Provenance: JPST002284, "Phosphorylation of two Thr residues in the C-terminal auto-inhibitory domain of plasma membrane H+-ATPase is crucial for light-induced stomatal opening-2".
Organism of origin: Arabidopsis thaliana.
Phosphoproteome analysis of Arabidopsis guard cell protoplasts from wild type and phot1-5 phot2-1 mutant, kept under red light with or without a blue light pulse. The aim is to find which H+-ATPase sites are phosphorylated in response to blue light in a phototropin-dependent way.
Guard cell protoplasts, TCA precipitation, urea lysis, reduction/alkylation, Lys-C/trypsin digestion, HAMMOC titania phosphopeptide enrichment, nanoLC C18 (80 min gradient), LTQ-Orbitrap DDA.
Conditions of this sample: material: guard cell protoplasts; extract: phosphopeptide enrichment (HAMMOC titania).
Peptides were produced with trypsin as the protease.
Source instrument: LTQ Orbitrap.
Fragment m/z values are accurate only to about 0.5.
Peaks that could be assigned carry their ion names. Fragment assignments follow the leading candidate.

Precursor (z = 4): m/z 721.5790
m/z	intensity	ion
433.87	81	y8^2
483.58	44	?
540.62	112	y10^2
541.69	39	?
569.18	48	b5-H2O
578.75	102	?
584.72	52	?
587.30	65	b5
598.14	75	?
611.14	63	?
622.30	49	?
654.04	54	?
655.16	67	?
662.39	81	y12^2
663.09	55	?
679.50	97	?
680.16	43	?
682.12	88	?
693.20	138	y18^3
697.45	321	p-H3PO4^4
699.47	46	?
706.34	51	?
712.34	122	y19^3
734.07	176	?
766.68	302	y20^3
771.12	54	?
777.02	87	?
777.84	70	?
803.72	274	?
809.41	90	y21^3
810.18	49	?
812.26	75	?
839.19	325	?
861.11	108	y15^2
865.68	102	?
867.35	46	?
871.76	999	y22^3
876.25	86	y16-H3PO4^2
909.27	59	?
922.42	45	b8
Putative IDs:
* TGIWEYGDIQS[Phospho]DDEDNVPVRKPGRG [highly likely, 90%]
* TGIWEY[Phospho]GDIQSDDEDNVPVRKPGRG [less likely, 5%]
Modified residues: phosphorylation on S11; Calculated mass: 2882.2872 Da; Error: -0.1 ppm; Share of listed intensity explained: 54%; Cleavages seen: 10 of 24; Measured neutral mass: 2882.287 Da; Order not shown by the fragments: T1-I3, I9-Q10, S11-D13, E14-D15, N16-V17, P18-G25